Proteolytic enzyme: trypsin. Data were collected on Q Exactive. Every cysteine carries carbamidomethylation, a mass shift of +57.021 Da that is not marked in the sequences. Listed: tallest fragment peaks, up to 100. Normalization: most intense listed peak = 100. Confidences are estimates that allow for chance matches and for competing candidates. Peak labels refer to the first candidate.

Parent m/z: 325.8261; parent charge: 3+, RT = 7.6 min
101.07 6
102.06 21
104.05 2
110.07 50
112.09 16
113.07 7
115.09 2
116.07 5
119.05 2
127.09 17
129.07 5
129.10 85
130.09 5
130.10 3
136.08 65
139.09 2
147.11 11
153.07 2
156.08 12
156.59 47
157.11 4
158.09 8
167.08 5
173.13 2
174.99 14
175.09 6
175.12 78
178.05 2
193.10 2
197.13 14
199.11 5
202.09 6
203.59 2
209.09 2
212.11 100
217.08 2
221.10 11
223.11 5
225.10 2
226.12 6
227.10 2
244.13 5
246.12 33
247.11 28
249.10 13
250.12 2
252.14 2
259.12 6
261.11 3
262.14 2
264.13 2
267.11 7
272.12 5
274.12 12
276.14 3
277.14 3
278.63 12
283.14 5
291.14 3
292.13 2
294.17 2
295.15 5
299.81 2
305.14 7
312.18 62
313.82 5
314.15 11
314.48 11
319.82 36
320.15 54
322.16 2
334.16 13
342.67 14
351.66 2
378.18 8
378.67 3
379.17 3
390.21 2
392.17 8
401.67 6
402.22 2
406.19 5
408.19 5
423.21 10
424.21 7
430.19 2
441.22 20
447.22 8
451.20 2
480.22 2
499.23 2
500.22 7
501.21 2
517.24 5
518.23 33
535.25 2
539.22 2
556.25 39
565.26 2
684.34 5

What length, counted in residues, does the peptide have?
Its length is 7 residues.

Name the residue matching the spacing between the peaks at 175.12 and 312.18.
The match is histidine (H): gap 137.06, residue mass 137.06.

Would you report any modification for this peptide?
No modification to report.

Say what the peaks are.
175.12	y1 +R
312.18	y2 +H
156.59	y2++
441.22	y3 +E
556.25	y4 +D
278.63	y4++
684.34	y5 +K
342.67	y5++
424.21	y6++ +Y
283.14	y6+++
292.13	b2 +QY
535.25	b4 +KD
157.11	y1-H2O
158.09	y1-NH3
294.17	y2-H2O
295.15	y2-NH3
423.21	y3-H2O
212.11	y3-H2O++
539.22	y4-NH3
334.16	y5-NH3++
274.12	b2-H2O
402.22	b3-H2O
517.24	b4-H2O
518.23	b4-NH3
259.12	b4-H2O++
392.17	b6-H2O++
101.07	a1
264.13	a2
319.82	parent-H2O+++
320.15	parent-NH3+++
244.13	int. KD
249.10	int. EH-H2O
267.11	int. EH
102.06	imm E
110.07	imm H
112.09	imm R-NH3
136.08	imm Y

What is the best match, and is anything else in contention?
1) QYKDEHR (0.99)